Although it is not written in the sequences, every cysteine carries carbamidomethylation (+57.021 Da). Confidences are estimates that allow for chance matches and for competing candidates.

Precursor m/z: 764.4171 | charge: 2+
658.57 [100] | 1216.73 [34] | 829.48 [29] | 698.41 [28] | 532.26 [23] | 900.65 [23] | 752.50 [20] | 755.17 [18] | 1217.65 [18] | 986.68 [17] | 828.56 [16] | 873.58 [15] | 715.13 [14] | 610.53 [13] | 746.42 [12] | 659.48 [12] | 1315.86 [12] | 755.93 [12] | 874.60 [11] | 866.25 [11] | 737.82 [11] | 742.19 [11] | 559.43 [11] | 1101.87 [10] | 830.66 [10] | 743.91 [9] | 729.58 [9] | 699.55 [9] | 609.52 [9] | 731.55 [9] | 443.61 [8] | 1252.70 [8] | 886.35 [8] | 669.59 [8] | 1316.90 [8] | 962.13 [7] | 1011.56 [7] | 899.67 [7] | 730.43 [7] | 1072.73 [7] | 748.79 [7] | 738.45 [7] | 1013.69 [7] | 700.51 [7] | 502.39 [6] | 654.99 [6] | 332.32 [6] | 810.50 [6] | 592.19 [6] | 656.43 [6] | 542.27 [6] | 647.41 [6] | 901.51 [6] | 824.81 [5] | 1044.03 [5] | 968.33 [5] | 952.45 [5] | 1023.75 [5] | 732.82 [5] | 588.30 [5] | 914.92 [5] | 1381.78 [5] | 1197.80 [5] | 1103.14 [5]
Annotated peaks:
332.32 y3
532.26 y5
647.41 y6
873.58 y8
986.68 y9
1216.73 y11
1315.86 y12
658.57 y12^2
715.13 y13^2
1381.78 b13
1217.65 y11 13C
1316.90 y12 13C
Call: VLVN[Deamidated]DLILDAEGQK [98%]
Modified residues: deamidation on N4
Elemental formula: C67H114N16O24
Calculated mass: 1526.8192 Da
Share of listed intensity explained: 34%
Backbone bonds with an ion: 9 of 13
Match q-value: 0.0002
Protein match: Isoleucine--tRNA ligase (ileS, A0AAC9W1N0)
Taxon: Eubacterium limosum
Neutral mass: 1526.820 Da

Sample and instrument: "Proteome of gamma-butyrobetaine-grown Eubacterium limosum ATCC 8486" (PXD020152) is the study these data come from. The sample was sourced from Eubacterium limosum. Recorded for this sample: strain: ATCC 8486; genome: CP019962.1; material: cells; treatment: gamma-butyrobetaine as growth substrate; dose: 50 mM; medium: defined anaerobic low salt medium. Enzymatic digestion was performed using trypsin. Acquisition was done on Orbitrap Fusion. MS2 resolution: low (0.5 m/z tolerance).